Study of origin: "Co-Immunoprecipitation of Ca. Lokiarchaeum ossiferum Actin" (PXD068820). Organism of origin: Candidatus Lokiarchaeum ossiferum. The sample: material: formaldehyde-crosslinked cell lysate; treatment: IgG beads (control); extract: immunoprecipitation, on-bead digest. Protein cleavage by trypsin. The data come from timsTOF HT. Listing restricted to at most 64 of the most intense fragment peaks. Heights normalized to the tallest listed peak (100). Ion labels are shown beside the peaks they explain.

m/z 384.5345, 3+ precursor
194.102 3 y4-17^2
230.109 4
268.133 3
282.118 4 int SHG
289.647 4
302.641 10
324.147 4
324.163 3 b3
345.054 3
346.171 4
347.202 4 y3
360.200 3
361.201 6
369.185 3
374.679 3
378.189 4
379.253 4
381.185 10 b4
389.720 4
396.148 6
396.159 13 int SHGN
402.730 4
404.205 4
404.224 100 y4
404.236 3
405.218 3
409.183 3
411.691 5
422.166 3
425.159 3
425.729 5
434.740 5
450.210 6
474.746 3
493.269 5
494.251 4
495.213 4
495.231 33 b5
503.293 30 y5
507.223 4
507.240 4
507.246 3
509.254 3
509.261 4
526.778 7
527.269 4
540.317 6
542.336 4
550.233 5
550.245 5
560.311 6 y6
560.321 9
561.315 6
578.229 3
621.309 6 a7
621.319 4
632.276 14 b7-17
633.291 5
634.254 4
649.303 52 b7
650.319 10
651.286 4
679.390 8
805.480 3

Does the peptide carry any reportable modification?
No reportable modification.

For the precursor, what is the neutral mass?
Computed: 1150.582 Da. Method: (m/z − 1.00728) × 3.

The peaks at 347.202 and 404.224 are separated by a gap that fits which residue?
It works out to 57.022, which fits glycine (G) (residue mass 57.021).

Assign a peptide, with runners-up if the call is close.
VSHGNPGVGATR (prob. 99%)

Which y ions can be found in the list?
y3, y4, y5 and y6.

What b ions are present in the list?
b3, b4, b5 and b7.

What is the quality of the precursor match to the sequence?
The expected m/z is 384.5354, making the error -2.3 ppm.